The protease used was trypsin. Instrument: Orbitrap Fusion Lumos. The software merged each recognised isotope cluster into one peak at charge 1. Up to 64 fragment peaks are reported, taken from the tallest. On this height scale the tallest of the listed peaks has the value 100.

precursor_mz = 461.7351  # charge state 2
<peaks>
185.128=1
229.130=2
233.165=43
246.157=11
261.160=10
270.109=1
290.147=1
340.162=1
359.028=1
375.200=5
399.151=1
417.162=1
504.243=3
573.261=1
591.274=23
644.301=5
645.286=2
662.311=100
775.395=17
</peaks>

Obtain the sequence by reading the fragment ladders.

The 2+ precursor at m/z 461.7351 corresponds to a neutral mass of 921.456 Da.

From the C-terminus, the y series, with water plus one proton (19.018) as its origin:
y2 246.157: +227.139 = tentatively A + R, or L/I + N, or Q + V, order unknown
y3 375.200: +129.043 = E
y4 504.243: +129.043 = E
y5 591.274: +87.031 = S
y6 662.311: +71.037 = A
y7 775.395: +113.084 = L/I
From the last y ion up to MH+: 147.07 = F

Sequence with mass gaps: FLASEE[gap 227.139]. Read L as L or I.

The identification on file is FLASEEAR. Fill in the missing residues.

227.139 Da is AR, whose residues add up to 227.138.
Total: 921.456 Da calculated, 921.456 Da from the precursor.

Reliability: almost certain, 99%
Assigned peaks: 185.128 -> internal-LA; 229.130 -> y2-NH3; 233.165 -> a2; 246.157 -> y2; 261.160 -> b2; 375.200 -> y3; 417.162 -> internal-ASEE; 504.243 -> y4; 573.261 -> y5-H2O; 591.274 -> y5; 644.301 -> y6-H2O; 645.286 -> y6-NH3; 662.311 -> y6; 775.395 -> y7